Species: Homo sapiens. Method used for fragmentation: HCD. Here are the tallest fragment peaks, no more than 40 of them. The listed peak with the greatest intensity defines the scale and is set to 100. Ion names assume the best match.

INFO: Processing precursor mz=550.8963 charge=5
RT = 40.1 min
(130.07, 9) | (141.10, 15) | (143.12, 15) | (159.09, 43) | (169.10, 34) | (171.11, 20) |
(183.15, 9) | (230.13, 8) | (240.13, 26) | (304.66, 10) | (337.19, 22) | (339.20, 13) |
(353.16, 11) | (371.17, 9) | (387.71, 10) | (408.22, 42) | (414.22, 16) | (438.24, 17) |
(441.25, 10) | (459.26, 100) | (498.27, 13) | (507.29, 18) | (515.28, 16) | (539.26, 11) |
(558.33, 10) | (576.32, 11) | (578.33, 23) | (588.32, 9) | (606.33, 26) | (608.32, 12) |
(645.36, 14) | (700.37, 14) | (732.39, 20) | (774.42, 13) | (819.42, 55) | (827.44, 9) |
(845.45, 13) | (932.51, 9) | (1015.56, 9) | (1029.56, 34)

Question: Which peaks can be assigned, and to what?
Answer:
141.10	internal-AP-CO
143.12	a2
159.09	W immonium
169.10	internal-AP
171.11	b2
230.13	y4++
240.13	internal-APA
337.19	internal-APAP
339.20	b4
371.17	internal-PSW
408.22	internal-PAPAA
438.24	internal-PAAPT
441.25	y4-H2O
459.26	y4
507.29	b6
515.28	y10++
539.26	internal-PAPSW
558.33	y5
578.33	b7
608.32	y11++
645.36	y6
700.37	y13++
732.39	y7
819.42	y8
932.51	y9
1015.56	b12
1029.56	y10

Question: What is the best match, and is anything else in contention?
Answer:
  VAPAPAAPTPAAPAPAPSWPLSSSVPSQK | 99%

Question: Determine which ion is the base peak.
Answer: m/z 459.26, ion y4, the last 4 residues (PSQK), charge 1+.